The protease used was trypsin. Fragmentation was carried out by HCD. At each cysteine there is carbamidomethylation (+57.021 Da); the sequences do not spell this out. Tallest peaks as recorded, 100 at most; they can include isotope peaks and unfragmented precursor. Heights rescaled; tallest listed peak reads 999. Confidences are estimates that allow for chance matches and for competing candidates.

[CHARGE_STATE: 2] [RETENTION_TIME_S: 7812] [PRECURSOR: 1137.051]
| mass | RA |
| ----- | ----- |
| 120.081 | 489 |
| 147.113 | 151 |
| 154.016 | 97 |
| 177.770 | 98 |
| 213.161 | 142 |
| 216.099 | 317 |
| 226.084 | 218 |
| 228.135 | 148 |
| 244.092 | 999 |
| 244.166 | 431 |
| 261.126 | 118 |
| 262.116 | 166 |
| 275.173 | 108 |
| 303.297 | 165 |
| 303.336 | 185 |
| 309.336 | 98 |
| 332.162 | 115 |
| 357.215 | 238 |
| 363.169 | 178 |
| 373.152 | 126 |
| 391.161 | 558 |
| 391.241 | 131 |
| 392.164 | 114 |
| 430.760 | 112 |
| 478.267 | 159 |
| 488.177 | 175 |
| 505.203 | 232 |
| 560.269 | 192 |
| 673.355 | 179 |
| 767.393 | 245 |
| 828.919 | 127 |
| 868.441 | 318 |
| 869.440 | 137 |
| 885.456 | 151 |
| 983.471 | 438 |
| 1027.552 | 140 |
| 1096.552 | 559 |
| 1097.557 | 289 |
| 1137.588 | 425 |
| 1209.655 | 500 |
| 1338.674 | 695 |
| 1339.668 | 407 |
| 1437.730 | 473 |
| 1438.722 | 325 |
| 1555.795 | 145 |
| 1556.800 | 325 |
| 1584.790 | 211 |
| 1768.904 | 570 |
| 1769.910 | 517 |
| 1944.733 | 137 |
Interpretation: NEFNPSFVEILDTSTTSFPK
Estimated confidence: 99%
Calculated monoisotopic mass: 2272.0899 Da
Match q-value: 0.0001
Neutral mass: 2272.087 Da
Residues the ladder does not order: N1-E2, P5-S6, S14-T16
Peak annotations:
120.08	immonium F
147.11	y1
216.10	a2
226.08	b2-18
244.09	b2
244.17	y2
262.12	int. FN
332.16	int. PSF
363.17	a3
373.15	b3-18
391.16	b3
391.24	y3
392.16	b3 M+1
478.27	y4
488.18	b4-17
505.20	b4
560.27	int. PSFVE
673.36	int. PSFVEI
767.39	y7
868.44	y8
869.44	y8 M+1
983.47	y9
1096.55	y10
1097.56	y10 M+1
1209.66	y11
1338.67	y12
1339.67	y12 M+1
1437.73	y13
1438.72	y13 M+1
1584.79	y14
1768.90	y16
1769.91	y16 M+1